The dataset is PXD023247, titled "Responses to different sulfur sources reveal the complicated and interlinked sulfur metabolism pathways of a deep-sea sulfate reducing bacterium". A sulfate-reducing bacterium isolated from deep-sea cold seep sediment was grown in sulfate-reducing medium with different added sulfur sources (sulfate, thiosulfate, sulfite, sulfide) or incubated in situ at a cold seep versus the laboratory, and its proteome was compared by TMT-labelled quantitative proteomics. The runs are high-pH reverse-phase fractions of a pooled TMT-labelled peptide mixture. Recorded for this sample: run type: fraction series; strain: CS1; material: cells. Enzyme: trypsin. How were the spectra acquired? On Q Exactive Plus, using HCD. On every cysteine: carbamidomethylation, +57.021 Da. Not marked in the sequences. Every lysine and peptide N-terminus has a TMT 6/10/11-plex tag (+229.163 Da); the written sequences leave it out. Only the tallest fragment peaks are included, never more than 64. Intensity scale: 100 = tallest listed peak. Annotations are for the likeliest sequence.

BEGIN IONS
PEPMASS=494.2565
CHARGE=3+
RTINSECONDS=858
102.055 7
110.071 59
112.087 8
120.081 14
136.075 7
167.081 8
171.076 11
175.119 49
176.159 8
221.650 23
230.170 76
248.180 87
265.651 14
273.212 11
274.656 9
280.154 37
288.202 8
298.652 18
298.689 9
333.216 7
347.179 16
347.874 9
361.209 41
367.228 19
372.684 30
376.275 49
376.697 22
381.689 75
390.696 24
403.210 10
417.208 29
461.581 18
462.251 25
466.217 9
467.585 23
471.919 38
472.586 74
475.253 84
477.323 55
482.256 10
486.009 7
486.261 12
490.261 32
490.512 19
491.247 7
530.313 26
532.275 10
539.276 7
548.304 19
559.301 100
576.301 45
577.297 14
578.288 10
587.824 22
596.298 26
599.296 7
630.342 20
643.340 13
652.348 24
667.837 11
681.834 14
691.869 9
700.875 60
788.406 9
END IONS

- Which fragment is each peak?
  175.119 y(1); 462.251 y(4); 559.301 y(5); 280.154 y(5)^2; 630.342 y(6); 788.406 y(8); 367.228 b(1); 482.256 b(2); 539.276 b(3); 596.298 b(4); 298.652 b(4)^2; 347.179 b(5)^2; 390.696 b(6)^2; 491.247 y(11)-18^2; 578.288 b(4)-18; 381.689 b(6)-18^2; 417.208 b(7)-18^2; 110.071 imm(H); 112.087 imm(R-17); 230.170 intact tag

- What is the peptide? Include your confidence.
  {"HN[Deamidated]GGPSAAPGMVR": 0.99}

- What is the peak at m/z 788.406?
  The peak at m/z 788.406 belongs to y(8), i.e. the last 8 residues (SAAPGMVR), charge 1+.

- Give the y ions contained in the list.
  y1, y4, y5, y6 and y8.

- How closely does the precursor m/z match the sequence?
  The m/z should be 494.2558 in theory, so the error is +1.4 ppm.

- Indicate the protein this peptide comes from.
  Anti-sigma factor antagonist (DQK91_01425, A0A6P1ZM65), residues 12 to 24.